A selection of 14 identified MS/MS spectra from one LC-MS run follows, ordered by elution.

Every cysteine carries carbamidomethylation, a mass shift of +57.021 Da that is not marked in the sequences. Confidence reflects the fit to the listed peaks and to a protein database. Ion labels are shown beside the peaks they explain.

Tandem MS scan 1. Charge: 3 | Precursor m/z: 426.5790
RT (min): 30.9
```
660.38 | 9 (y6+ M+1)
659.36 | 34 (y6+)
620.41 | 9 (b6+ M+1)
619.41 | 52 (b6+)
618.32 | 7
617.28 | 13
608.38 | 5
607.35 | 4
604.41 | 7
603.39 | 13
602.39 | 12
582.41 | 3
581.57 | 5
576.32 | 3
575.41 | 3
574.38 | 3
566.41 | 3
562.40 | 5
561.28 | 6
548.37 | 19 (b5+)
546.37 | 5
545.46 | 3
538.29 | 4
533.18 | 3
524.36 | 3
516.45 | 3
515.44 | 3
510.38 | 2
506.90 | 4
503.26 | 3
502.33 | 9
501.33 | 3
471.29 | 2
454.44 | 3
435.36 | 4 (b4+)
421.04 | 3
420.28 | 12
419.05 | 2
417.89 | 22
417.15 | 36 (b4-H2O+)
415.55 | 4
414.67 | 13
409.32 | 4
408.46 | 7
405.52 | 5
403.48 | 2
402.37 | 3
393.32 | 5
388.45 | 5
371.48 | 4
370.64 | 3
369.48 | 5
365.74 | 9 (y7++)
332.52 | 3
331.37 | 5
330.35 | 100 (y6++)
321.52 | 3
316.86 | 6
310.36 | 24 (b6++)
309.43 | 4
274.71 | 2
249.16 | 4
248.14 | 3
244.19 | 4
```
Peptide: HVVVLAPESQAK (85%)
Formula: C57H96N16O17
Calculated mass: 1276.7139 Da
Mass error: +1.0 ppm
Explained intensity: 52%
Bonds covered: 3 of 11
Organism: Magallana gigas

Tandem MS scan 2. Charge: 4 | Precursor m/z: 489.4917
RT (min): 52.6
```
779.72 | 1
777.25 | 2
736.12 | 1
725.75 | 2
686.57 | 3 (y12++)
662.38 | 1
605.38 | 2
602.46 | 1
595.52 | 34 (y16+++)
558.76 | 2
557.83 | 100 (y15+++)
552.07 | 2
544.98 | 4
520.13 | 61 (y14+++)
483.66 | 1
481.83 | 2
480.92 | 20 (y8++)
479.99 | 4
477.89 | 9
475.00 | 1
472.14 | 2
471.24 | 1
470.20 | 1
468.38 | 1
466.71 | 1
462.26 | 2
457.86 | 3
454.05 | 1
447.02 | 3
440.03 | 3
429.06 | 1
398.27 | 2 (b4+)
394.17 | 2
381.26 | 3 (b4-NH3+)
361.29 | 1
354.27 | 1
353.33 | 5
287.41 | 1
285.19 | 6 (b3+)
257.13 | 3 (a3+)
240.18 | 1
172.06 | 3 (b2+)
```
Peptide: GNIISVSADHDKEEDGIR (90%)
Formula: C80H131N25O32
Calculated mass: 1953.9392 Da
Mass error: -0.8 ppm
Explained intensity: 78%
Bonds covered: 5 of 17

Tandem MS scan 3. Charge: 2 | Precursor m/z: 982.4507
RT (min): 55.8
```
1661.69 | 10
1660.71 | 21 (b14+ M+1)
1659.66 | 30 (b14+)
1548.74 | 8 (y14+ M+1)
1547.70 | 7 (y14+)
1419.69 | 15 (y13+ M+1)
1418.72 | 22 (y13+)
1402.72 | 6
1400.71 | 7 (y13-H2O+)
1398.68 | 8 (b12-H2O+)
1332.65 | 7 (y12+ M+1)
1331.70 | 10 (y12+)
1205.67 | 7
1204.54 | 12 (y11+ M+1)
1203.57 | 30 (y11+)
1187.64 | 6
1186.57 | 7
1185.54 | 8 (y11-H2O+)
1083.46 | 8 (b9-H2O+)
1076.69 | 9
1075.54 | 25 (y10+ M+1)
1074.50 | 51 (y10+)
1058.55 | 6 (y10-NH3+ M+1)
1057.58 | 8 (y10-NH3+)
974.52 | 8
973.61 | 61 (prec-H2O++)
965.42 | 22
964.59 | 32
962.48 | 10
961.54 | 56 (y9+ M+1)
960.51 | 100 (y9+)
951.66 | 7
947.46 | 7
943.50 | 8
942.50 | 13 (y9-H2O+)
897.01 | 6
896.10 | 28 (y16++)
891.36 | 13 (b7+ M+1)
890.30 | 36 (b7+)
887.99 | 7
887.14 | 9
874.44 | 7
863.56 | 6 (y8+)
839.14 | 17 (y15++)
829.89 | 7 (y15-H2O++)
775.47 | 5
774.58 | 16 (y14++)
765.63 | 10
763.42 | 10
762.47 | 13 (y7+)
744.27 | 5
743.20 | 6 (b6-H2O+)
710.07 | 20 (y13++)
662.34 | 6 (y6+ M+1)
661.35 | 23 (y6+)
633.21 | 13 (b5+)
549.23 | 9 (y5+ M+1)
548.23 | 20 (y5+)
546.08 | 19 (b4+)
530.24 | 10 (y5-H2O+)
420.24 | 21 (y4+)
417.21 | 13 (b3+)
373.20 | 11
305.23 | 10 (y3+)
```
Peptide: [+42.0106]-MNEESQENPTTLKDGTK (99%)
Formula: C79H130N22O34S
Calculated mass: 1962.8841 Da
Mass error: +1.4 ppm
Explained intensity: 80%
Bonds covered: 14 of 16

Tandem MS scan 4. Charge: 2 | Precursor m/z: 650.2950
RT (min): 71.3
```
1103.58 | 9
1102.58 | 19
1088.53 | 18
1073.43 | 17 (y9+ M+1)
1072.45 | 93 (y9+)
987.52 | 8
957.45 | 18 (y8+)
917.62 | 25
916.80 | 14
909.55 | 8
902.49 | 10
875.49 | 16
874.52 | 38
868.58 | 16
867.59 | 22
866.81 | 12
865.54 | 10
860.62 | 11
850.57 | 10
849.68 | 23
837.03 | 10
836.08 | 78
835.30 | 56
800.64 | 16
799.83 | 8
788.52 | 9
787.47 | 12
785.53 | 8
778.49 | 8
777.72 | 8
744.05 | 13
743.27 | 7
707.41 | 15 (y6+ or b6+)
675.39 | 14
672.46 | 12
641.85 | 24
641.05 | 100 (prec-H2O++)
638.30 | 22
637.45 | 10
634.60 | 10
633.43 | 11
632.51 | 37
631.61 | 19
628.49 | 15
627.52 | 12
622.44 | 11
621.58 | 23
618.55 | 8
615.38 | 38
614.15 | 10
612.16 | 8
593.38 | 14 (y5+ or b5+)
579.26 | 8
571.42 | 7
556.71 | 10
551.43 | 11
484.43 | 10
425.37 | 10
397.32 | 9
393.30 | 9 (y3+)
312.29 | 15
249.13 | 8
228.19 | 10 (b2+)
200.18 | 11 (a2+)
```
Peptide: NIDSYNSIMDK (95%)
Formula: C54H86N14O21S
Calculated mass: 1298.5813 Da
Mass error: -4.5 ppm
Explained intensity: 25%
Bonds covered: 3 of 10

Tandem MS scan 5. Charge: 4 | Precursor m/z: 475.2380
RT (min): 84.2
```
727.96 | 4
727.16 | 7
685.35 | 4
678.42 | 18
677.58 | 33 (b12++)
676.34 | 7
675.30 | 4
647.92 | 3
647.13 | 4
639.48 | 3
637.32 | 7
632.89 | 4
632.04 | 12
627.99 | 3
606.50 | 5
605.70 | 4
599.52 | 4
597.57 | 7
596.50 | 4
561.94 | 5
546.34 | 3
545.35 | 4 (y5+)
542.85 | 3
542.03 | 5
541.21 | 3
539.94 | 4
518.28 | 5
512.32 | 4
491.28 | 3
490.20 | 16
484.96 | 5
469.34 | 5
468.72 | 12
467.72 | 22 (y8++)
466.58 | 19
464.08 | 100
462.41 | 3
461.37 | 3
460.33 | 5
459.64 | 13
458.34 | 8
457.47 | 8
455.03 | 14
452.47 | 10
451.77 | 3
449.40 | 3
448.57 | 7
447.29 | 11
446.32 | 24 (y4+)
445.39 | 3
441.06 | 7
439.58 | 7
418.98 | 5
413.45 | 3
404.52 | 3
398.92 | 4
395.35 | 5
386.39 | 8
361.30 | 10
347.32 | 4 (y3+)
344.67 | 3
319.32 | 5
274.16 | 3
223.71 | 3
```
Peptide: ADHDGKLEVLDCVVEAK (90%)
Formula: C80H132N22O29S
Calculated mass: 1896.9251 Da
Mass error: -1.2 ppm
Explained intensity: 16%
Bonds covered: 4 of 16
Organism: Magallana gigas

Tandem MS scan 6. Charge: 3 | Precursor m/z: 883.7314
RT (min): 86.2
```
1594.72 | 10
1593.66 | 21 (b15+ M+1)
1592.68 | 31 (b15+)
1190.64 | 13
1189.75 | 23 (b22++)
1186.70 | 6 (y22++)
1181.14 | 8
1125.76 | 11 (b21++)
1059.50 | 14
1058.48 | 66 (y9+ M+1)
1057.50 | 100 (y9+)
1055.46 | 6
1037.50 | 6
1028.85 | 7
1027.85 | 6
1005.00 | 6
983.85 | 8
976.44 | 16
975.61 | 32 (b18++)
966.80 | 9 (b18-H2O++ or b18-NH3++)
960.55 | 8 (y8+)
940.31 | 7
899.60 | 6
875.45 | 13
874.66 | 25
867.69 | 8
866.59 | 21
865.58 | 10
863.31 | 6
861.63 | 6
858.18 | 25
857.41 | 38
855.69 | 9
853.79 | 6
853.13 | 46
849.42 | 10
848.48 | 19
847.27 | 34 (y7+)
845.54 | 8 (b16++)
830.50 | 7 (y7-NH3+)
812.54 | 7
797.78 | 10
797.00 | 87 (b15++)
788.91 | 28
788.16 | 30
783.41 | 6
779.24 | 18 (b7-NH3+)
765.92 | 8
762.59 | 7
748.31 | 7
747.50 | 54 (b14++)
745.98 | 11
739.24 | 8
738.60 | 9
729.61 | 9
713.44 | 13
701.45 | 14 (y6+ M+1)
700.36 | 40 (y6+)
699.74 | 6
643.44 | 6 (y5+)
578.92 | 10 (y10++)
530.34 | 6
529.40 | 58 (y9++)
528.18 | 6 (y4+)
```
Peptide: NYNSTDTSHTDAADVPLFGDQQPR (90%)
Formula: C111H165N33O43
Calculated mass: 2648.1739 Da
Mass error: -0.6 ppm
Explained intensity: 55%
Bonds covered: 10 of 23
Organism: Magallana gigas

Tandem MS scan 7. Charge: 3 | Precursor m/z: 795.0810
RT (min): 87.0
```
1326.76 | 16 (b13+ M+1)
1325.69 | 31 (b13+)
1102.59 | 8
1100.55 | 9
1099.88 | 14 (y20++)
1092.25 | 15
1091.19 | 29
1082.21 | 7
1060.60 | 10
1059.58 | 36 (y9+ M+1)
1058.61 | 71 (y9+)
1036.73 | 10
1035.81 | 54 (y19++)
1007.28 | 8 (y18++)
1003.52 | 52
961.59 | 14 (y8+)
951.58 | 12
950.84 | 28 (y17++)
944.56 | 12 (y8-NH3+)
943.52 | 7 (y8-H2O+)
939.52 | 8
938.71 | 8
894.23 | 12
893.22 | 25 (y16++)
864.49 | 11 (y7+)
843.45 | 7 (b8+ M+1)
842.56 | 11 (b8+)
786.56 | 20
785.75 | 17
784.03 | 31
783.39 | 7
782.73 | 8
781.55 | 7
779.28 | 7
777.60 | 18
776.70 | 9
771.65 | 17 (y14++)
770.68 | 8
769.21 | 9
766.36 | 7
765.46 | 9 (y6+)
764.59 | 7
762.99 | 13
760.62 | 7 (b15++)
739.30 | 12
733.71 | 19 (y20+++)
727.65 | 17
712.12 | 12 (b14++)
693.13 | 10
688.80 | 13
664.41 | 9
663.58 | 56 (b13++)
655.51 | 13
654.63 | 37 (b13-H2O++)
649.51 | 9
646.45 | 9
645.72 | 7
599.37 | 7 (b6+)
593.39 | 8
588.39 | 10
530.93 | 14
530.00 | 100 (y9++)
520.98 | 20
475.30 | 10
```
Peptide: GQQGLDSRPGESLPPVDFDKLK (99%)
Formula: C104H167N29O35
Calculated mass: 2382.2179 Da
Mass error: +1.4 ppm
Explained intensity: 54%
Bonds covered: 10 of 21

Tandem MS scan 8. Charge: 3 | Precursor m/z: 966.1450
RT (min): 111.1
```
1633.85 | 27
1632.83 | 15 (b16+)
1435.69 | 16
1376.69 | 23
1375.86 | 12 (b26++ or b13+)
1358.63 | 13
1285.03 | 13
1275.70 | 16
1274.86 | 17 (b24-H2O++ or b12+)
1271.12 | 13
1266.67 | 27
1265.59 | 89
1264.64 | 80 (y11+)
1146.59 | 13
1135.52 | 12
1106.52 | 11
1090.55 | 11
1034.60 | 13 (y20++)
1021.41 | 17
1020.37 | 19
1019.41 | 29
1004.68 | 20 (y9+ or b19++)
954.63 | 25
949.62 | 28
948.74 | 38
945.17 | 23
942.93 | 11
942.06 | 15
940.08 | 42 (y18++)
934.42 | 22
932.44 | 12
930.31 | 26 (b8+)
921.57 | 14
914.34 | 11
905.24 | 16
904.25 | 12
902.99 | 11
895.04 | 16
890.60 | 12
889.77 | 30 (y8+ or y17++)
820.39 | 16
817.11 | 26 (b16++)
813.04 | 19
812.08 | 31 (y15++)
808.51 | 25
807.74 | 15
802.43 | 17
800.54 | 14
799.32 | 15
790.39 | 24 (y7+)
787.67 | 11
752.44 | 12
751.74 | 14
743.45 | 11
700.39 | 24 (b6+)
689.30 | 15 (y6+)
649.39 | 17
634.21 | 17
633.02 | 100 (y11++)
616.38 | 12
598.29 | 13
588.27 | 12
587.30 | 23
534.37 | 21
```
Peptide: AWVNQTETSTGVTSGLPYDVTTEQALK (90%)
Formula: C126H198N32O46
Calculated mass: 2895.4138 Da
Mass error: -0.2 ppm
Explained intensity: 35%
Bonds covered: 8 of 26

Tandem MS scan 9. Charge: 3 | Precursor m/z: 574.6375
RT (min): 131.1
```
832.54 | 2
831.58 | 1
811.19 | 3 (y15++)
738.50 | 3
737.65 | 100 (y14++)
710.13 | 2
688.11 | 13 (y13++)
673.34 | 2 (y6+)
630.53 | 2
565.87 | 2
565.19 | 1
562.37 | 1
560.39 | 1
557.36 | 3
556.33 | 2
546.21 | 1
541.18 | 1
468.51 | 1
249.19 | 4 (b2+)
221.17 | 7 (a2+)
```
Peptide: TFVDDVVSGEIDKLGK (90%)
Formula: C76H124N18O27
Calculated mass: 1720.8883 Da
Mass error: +1.4 ppm
Explained intensity: 84%
Bonds covered: 4 of 15

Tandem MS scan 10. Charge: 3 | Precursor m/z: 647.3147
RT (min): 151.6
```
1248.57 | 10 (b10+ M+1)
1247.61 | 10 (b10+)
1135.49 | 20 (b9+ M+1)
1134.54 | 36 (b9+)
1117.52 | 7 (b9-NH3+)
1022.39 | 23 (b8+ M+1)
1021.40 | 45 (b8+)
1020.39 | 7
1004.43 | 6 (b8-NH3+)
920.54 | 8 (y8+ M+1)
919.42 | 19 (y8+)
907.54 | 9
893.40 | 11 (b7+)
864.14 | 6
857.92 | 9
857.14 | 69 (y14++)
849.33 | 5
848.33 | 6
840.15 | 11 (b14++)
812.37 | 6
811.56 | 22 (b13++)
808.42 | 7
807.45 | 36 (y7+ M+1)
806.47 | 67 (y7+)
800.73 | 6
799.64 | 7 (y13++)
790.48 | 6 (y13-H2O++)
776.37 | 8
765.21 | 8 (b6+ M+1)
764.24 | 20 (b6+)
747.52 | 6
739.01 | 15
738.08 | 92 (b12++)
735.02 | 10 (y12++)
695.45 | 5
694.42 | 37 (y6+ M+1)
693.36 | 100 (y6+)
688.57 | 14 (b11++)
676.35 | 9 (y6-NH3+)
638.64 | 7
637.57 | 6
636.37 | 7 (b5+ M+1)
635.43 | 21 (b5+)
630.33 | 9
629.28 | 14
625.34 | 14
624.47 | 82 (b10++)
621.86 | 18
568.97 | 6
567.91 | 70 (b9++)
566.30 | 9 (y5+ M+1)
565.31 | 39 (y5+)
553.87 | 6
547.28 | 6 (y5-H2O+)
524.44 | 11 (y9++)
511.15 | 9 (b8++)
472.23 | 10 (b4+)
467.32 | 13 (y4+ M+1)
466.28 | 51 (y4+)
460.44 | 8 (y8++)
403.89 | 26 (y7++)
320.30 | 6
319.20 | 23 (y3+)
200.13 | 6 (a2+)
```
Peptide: NIDEYEEQLIQVFGDK (99%)
Formula: C86H130N20O31
Calculated mass: 1938.9211 Da
Mass error: +0.6 ppm
Explained intensity: 86%
Bonds covered: 13 of 15

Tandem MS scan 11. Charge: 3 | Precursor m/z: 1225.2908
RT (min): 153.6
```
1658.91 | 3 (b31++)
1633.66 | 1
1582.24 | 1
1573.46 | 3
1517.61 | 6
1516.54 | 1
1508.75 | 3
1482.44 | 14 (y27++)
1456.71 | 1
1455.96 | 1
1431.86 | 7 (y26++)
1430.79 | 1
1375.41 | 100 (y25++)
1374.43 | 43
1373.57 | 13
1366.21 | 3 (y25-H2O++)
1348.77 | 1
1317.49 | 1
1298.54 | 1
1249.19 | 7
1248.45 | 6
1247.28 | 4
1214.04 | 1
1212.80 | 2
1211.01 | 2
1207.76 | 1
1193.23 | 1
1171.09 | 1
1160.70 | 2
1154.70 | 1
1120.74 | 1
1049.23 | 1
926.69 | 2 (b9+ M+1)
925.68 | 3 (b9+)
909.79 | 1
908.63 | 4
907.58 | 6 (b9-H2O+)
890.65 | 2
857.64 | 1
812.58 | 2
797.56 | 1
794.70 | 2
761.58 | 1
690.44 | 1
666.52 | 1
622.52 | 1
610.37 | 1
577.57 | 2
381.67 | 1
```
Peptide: ALLTLQATLPGVPFNYYGNEIGMTDHPTLSTPNK (90%)
Formula: C166H257N41O51S
Calculated mass: 3672.8498 Da
Mass error: +0.2 ppm
Explained intensity: 51%
Bonds covered: 4 of 33
Organism: Magallana gigas

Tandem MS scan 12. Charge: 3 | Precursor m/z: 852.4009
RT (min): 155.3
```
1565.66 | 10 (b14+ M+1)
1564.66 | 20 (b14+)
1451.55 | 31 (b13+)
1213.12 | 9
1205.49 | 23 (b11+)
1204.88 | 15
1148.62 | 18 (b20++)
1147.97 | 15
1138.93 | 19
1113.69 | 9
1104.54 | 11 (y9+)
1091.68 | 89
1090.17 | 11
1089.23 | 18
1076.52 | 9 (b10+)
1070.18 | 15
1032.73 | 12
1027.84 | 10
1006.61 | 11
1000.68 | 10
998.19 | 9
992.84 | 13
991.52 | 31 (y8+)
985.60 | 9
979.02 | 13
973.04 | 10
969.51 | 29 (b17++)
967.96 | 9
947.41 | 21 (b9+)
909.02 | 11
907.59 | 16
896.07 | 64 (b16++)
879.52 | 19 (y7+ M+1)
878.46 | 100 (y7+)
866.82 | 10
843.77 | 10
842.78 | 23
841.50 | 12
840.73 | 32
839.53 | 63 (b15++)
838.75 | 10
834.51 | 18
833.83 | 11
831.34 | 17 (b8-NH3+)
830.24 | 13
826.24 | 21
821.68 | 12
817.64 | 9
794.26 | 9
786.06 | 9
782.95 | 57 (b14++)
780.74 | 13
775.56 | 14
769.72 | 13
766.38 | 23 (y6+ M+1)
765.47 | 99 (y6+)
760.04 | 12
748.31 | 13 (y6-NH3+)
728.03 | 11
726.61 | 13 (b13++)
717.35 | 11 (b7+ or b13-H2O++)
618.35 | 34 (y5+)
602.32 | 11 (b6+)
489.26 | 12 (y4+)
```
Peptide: ISQSGEDMVEEMDLIIFENDLK (99%)
Formula: C109H175N25O41S2
Calculated mass: 2554.1819 Da
Mass error: -0.4 ppm
Explained intensity: 55%
Bonds covered: 11 of 21

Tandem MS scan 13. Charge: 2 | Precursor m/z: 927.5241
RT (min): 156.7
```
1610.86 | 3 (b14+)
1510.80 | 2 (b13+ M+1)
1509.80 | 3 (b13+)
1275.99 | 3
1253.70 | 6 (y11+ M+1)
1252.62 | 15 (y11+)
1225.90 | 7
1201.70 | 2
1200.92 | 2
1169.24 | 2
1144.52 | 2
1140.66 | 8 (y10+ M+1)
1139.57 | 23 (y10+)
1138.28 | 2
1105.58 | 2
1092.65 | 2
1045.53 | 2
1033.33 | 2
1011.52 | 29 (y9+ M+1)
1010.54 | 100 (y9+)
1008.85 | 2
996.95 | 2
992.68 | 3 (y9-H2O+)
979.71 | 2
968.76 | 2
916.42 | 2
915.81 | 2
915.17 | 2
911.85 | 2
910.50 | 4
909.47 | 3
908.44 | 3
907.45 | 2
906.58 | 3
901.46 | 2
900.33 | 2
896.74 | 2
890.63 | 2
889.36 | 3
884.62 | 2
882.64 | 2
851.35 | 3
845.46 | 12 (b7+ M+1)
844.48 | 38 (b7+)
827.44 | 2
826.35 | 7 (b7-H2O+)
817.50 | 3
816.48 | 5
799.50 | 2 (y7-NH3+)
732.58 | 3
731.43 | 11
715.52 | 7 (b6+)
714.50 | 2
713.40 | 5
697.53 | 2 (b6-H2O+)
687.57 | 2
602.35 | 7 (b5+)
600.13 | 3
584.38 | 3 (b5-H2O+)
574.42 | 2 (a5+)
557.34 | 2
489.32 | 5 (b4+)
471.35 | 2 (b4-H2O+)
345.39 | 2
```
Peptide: FLLDILEPPNLMLTPK (90%)
Formula: C88H144N18O23S
Calculated mass: 1853.0372 Da
Mass error: -1.9 ppm
Explained intensity: 70%
Bonds covered: 6 of 15

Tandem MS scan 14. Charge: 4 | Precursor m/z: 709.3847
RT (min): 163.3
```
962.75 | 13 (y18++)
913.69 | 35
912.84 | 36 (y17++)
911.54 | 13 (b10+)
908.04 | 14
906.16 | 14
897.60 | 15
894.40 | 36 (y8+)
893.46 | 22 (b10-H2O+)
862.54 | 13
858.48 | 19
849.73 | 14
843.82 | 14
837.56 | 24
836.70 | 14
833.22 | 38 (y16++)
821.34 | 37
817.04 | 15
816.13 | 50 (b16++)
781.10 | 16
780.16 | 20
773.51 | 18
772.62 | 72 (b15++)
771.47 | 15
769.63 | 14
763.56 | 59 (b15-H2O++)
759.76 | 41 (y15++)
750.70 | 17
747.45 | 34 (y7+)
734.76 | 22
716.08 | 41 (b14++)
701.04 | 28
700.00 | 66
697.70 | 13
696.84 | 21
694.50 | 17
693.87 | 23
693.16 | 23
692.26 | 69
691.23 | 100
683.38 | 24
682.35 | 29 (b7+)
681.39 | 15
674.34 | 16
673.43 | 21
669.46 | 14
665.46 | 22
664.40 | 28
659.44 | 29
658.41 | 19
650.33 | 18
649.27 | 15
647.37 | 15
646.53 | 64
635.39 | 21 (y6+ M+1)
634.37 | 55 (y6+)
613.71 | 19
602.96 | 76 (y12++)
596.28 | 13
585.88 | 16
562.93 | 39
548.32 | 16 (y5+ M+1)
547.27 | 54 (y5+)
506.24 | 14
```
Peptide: LGTPAEISAAVCFLLSPAAAFISGETLK (90%)
Formula: C129H208N30O39S
Calculated mass: 2833.4936 Da
Mass error: +5.7 ppm
Explained intensity: 39%
Bonds covered: 12 of 27
Organism: Magallana gigas

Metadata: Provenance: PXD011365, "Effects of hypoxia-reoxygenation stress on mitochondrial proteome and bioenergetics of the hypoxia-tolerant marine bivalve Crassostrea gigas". The material is from Magallana gigas. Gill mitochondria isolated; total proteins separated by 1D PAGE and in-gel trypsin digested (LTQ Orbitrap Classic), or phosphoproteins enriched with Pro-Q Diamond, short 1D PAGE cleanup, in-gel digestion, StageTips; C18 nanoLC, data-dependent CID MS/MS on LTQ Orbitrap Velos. The sample: material: gill mitochondria; extract: phosphoprotein-enriched mitochondrial proteins. Proteins were digested with trypsin. Fragmentation: CID. MS2 resolution: low (0.5 m/z tolerance).